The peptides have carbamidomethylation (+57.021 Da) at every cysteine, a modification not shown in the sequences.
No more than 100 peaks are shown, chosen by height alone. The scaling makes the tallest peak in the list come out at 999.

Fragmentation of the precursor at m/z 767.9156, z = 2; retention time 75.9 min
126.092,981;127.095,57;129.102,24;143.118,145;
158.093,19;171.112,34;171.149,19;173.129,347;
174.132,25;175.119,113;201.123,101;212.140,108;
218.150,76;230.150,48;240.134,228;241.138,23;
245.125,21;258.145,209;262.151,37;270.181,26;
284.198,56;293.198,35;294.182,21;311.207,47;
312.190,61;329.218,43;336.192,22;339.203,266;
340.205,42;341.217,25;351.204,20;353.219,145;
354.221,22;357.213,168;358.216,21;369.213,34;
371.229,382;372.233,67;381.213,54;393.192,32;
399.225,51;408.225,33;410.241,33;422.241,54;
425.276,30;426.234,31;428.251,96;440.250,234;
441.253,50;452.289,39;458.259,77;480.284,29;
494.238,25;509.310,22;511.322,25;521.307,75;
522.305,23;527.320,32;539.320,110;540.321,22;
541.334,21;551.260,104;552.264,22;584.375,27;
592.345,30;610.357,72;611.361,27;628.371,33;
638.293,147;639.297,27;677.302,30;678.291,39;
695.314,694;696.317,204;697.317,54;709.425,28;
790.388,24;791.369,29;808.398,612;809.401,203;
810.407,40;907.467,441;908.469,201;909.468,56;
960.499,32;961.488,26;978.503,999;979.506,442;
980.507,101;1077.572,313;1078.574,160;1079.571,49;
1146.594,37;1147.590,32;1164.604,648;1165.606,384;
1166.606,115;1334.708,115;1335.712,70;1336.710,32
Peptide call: SIK[+42.0106]SVAVLGSGTMSR (99%)
Mods: acetylation on K3
Monoisotopic mass: 1533.8185 Da
Neutral mass: 1533.817 Da
Stretches of unproven order: S1-I2
Annotated peaks: 126.092: Imm-K(ac)-NH3, 127.095: Imm-K(ac)-NH3 iso1, 143.118: Imm-K(ac), 158.093: y1-NH3, 171.112: int(VA), 173.129: a2, 174.132: a2 iso1, 175.119: y1, 201.123: b2, 230.150: int(K[+42.0106]S-CO), 240.134: int(K[+42.0106]S-H2O), 241.138: int(K[+42.0106]S-H2O) iso1, 245.125: y2-NH3, 258.145: int(K[+42.0106]S), 262.151: y2, 270.181: int(VAV), 284.198: int(IK[+42.0106]), 339.203: int(K[+42.0106]SV-H2O), 340.205: int(K[+42.0106]SV-H2O) iso1, 341.217: int(AVLG), 353.219: b3-H2O, 354.221: b3-H2O iso1, 357.213: int(K[+42.0106]SV), 358.216: int(K[+42.0106]SV) iso1, 371.229: b3, 372.233: b3 iso1, 393.192: y3, 428.251: int(K[+42.0106]SVA), 440.250: b4-H2O, 441.253: b4-H2O iso1, 458.259: b4, 494.238: y4, 539.320: b5-H2O, 540.321: b5-H2O iso1, 551.260: y5, 552.264: y5 iso1, 610.357: b6-H2O, 611.361: b6-H2O iso1, 628.371: b6, 638.293: y6, 639.297: y6 iso1, 677.302: y7-H2O, 678.291: y7-NH3, 695.314: y7, 696.317: y7 iso1, 697.317: y7 iso2, 709.425: b7-H2O, 790.388: y8-H2O, 791.369: y8-NH3, 808.398: y8, 809.401: y8 iso1, 810.407: y8 iso2, 907.467: y9, 908.469: y9 iso1, 909.468: y9 iso2, 960.499: y10-H2O, 978.503: y10, 979.506: y10 iso1, 980.507: y10 iso2, 1077.572: y11, 1078.574: y11 iso1, 1079.571: y11 iso2, 1146.594: y12-H2O, 1147.590: y12-H2O iso1, 1164.604: y12, 1165.606: y12 iso1, 1166.606: y12 iso2, 1334.708: y13, 1335.712: y13 iso1, 1336.710: y13 iso2

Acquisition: The sample: organism: Clostridium kluyveri-dominated enrichment culture; material: cell pellet; medium: mineral medium. The peptides result from digestion with trypsin. Note that the data were acquired on Q Exactive with HCD fragmentation.